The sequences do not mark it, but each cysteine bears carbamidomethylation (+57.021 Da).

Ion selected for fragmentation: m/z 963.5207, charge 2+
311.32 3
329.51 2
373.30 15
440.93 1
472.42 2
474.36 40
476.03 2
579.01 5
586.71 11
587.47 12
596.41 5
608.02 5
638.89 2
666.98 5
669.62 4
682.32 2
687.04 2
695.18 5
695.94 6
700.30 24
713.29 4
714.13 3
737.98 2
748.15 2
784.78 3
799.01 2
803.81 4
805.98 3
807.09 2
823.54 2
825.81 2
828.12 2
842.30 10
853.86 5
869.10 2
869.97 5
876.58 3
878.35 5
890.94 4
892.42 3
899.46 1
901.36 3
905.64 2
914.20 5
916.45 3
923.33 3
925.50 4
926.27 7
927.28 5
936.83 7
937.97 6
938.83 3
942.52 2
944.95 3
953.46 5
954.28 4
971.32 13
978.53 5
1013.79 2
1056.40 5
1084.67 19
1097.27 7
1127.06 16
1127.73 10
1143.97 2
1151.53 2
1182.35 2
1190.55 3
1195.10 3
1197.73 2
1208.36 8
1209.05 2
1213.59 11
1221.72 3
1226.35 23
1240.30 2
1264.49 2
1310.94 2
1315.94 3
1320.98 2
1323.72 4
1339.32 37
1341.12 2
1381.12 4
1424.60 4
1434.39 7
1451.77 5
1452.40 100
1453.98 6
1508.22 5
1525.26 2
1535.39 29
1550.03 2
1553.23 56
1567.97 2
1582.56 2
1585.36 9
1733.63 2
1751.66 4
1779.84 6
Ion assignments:
373.30  y3+ +PTR
474.36  y4+ +T
587.47  y5+ +L
700.30  y6+ +L
971.32  y9+ +GDV
1084.67  y10+ +L
1213.59  y11+ +E
1585.36  y14+ +EDQ
878.35  y16++ +GI
713.29  b7+
842.30  b8+ +E
1226.35  b12+
1339.32  b13+ +L
1452.40  b14+ +L
1751.66  b17+ +TPT
953.46  y9-H2O+
1323.72  y12-H2O+
695.18  b7-H2O+
1208.36  b12-H2O+
954.28  y9-H2O+ iso1
Best candidate: VAGIEDQELGDVLLTPTR
How sure: confident
Mods: none
Molecular formula: C83H140N22O30
Calculated monoisotopic mass: 1925.0106 Da
Bonds covered: 10 of 17
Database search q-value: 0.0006
Source protein: Phosphoribosylformylglycinamidine cyclo-ligase (purM, A0A2T5IIF6)
Residues: 210-227
Measured neutral mass: 1925.027 Da
Stretches of unproven order: V1-A2, G3-I4, E5-Q7, G10-V12, P16-T17

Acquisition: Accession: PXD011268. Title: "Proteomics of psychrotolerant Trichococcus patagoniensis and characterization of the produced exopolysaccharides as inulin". The sample under study is from Trichococcus patagoniensis. Digest: trypsin. MS/MS on LTQ Orbitrap, fragmentation by CID. Low-resolution MS/MS; allow 0.5 m/z on fragment masses.